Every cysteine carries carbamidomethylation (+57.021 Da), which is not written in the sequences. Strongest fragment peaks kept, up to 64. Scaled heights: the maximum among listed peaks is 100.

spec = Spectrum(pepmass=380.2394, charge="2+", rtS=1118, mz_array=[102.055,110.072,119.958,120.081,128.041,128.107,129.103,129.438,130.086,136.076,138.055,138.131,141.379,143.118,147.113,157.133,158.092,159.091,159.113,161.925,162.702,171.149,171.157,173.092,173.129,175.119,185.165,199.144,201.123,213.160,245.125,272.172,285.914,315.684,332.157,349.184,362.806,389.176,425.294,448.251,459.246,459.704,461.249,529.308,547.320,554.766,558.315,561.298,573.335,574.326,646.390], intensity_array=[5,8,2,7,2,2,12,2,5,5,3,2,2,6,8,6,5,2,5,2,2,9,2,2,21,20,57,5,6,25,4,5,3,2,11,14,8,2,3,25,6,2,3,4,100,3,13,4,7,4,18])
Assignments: 175.12 is y1 +R | 349.18 is y3 +SS | 448.25 is y4 +V | 547.32 is y5 +V | 646.39 is y6 +V | 213.16 is b2 +IV | 158.09 is y1-17 | 245.13 is y2-17 | 332.16 is y3-17 | 529.31 is y5-18 | 185.17 is a2 | 171.15 is internal VV-28 | 199.14 is internal VV
Sequence: IVVVSSR (prob. 98%)
Calculated mass: 758.4650 Da; Intensity explained: 61%; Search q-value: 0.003; Residues the ladder does not order: none

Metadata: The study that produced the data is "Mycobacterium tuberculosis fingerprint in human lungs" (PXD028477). The study's record names Homo sapiens and Mycobacterium tuberculosis H37Rv. Recorded for this sample: material: exhaled breath condensate; extract: total protein, trypsin digest. The digest was prepared with trypsin. Spectra from Q Exactive HF-X.